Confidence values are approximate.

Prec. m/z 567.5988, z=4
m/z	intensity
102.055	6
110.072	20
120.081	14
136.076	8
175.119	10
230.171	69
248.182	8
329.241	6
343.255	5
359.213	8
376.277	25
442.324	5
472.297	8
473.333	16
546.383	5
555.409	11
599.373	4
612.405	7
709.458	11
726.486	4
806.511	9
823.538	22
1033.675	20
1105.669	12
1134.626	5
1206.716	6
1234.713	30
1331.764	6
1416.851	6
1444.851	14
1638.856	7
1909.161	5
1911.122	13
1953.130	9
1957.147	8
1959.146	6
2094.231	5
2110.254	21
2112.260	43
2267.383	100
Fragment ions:
mz,ion
376.277,y1
726.486,y4
823.538,y5
1033.675,y7
599.373,y11^3
1909.161,y12
359.213,b1
472.297,b2
1105.669,b5
1234.713,b6
1331.764,b7
1444.851,b8
612.405,y3-NH3
709.458,y4-NH3
806.511,y5-NH3
1206.716,a6
1416.851,a8
2267.383,precursor
102.055,imm(E)
120.081,imm(F)
230.171,intact tag
Assignment: [TMT6plex]-ELFEK[TMT6plex]EPLPPPRK[TMT6plex]
Certainty: high, 99%
Runners-up: -
Calculated mass: 2266.3658 Da
Matched intensity: 65%
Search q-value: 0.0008
Source protein: Pre-mRNA-splicing factor ISY1 homolog (ISY1, Q9ULR0)
Location: 134-146
Residues whose order the peaks leave open: F3-K5, P10-R12

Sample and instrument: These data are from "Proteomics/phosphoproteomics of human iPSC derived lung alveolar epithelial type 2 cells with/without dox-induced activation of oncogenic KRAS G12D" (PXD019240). The sample comes from Homo sapiens. Sample details: strain: iPSC line with NKX2-1 GFP and SFTPC tdTomato reporters; material: iPSC-derived alveolar epithelial type 2 cells; genotype: doxycycline-inducible KRAS G12D in AAVS1; extract: whole proteome; tmt mix: doxycycline vs vehicle. Protein digestion was performed with trypsin. Note that the instrument was Q Exactive HF-X. Processing: isotope clusters collapsed and converted to charge 1; other peaks left as measured.